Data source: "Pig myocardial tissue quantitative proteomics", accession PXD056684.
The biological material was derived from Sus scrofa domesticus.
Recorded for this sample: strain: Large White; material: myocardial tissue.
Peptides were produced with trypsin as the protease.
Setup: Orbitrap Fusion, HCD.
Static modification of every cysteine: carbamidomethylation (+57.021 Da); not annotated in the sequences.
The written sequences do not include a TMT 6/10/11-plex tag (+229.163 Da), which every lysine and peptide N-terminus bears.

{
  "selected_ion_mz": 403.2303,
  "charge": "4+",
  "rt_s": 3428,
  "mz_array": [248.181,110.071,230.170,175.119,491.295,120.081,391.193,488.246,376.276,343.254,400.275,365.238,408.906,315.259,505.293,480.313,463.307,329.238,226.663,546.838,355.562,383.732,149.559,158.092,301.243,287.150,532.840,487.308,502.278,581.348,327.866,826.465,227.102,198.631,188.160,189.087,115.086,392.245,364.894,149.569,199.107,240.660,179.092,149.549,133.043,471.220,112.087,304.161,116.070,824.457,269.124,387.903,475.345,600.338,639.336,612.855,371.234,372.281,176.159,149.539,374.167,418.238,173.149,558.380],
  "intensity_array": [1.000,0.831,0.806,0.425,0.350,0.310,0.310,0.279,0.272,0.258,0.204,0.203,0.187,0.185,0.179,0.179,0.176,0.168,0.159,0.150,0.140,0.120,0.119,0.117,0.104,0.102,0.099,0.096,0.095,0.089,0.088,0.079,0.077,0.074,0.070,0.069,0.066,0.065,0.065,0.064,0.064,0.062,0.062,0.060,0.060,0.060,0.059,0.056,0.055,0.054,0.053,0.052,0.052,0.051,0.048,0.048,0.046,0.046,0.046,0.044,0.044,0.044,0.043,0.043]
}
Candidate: IHFRPELPSER [very strong]
Mods: only the fixed ones; Precursor error: -1.1 ppm; Intensity explained: 45%; Bonds covered: 8 of 10; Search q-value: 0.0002
Fragment ions: 110.071 [H immonium]; 112.087 [R-NH3 immonium]; 120.081 [F immonium]; 158.092 [y1-NH3]; 175.119 [y1]; 230.170 [tag ion]; 240.660 [b2 2+]; 304.161 [y2]; 315.259 [a1]; 343.254 [b1]; 374.167 [y3-NH3]; 383.732 [b4-NH3 2+]; 391.193 [y3]; 392.245 [b4 2+]; 471.220 [y4-NH3]; 480.313 [b2]; 488.246 [y4]; 505.293 [b6 2+]